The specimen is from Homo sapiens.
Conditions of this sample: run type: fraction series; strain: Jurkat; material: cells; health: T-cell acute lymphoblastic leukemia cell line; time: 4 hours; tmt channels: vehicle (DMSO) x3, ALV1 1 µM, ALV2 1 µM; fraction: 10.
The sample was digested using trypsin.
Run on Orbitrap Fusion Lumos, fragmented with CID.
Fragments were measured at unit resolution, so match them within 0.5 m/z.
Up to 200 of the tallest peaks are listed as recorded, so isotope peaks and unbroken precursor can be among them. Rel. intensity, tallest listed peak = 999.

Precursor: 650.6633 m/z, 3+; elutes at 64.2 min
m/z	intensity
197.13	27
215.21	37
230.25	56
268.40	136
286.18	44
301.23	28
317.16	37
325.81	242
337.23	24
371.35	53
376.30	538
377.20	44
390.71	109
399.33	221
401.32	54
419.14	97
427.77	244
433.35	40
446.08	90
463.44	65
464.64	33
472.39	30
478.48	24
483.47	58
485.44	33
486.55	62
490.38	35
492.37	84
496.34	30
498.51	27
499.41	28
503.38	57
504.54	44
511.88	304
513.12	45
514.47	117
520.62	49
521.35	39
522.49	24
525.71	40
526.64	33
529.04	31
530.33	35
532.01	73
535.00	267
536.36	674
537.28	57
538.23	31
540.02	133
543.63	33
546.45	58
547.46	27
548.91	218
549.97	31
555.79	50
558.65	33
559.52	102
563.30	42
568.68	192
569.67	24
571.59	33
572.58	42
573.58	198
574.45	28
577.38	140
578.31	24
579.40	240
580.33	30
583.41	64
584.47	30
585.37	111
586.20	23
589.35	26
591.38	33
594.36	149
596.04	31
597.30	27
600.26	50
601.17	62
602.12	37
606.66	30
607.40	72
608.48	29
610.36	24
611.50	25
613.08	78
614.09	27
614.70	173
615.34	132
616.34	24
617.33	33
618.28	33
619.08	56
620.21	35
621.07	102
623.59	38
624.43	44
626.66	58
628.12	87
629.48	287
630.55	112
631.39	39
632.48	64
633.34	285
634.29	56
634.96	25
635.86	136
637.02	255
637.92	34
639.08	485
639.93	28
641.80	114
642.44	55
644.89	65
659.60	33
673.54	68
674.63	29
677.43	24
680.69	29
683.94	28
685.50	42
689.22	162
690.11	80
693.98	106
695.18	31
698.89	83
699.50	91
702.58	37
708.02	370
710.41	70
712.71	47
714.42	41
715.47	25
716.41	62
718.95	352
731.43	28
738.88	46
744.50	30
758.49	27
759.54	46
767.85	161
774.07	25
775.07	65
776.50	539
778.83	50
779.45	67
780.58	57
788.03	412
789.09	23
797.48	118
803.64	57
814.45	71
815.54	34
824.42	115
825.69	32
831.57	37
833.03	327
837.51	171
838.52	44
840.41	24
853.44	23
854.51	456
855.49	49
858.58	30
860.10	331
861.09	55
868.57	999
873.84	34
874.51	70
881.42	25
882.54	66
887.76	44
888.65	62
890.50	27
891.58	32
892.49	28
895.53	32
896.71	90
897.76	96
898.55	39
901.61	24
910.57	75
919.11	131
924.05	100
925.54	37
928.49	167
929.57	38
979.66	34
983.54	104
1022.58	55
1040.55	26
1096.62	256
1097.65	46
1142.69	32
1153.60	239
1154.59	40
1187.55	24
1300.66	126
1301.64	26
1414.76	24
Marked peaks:
  376.30 y1 +K[TMT6plex]
  536.36 y2 +C[Carbamidomethyl]
  325.81 y3++ +N
  797.48 y4 +F
  854.51 y5 +G
  427.77 y5++
  925.54 y6 +A
  1022.58 y7 +P
  511.88 y7++
  718.95 y10++ +YHN
  776.50 y11++ +D
  833.03 y12++ +L
  868.57 y13++ +A
  579.40 y13+++
  919.11 y14++ +T
  215.21 b2 +LT
  286.18 b3 +A
  399.33 b4 +L
  514.47 b5 +D
  677.43 b6 +Y
  814.45 b7 +H
  928.49 b8 +N
  1096.62 b10 +PA
  548.91 b10++
  1153.60 b11 +G
  577.38 b11++
  1300.66 b12 +F
  1414.76 b13 +N
  708.02 b13++
  788.03 b14++ +C[Carbamidomethyl]
  633.34 y3-NH3
  837.51 y5-NH3
  540.02 b10-H2O++
  698.89 b13-H2O++
  377.20 y1 isotope
  537.28 y2 isotope
  634.29 y3-NH3 isotope
  815.54 b7 isotope
  838.52 y5-NH3 isotope
  855.49 y5 isotope
  929.57 b8 isotope
  1097.65 b10 isotope
  1154.59 b11 isotope
  1301.64 b12 isotope
Peptide: LTALDYHNPAGFNC[Carbamidomethyl]K[TMT6plex]
How sure: 0.99
Mods: carbamidomethylation on C14 and a TMT 6/10/11-plex tag on K15 | Elemental formula: C84[13C]4H133N22[15N]O25S | Mass error: +0.6 ppm | From protein: RNA transcription, translation and transport factor protein (RTRAF, Q9Y224)